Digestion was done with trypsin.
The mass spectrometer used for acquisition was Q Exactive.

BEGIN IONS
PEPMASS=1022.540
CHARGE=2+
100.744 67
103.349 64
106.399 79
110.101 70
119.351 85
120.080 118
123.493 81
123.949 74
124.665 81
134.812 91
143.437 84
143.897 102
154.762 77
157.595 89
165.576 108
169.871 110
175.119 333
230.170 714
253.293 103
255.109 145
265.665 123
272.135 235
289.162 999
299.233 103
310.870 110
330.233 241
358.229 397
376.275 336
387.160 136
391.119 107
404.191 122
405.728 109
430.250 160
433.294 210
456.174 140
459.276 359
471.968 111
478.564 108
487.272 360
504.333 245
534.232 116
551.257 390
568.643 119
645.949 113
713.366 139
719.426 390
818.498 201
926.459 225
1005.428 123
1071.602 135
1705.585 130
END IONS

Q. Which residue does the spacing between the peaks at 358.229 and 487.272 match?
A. It works out to 129.043, which fits glutamate (E) (residue mass 129.043).

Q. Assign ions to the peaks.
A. 230.170 -> intact tag; 330.233 -> a1; 358.229 -> b1; 376.275 -> y1; 433.294 -> y2; 456.174 -> internal-PEND; 459.276 -> y7++; 487.272 -> b2; 504.333 -> y3; 713.366 -> b4; 719.426 -> y5; 818.498 -> y6

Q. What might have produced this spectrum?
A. {"[+229.1629]-QEPENDQGVVSQAGK[+229.1629]": 0.99}

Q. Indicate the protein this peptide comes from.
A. Death-inducer obliterator 1 (DIDO1, Q9BTC0), residues 217 to 231.

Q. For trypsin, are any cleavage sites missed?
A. No, none.

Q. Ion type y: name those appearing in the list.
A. y1, y2, y3, y5, y6 and y7.

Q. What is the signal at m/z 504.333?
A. m/z 504.333 is identified as y3, representing the last 3 residues (AGK), charge 1+.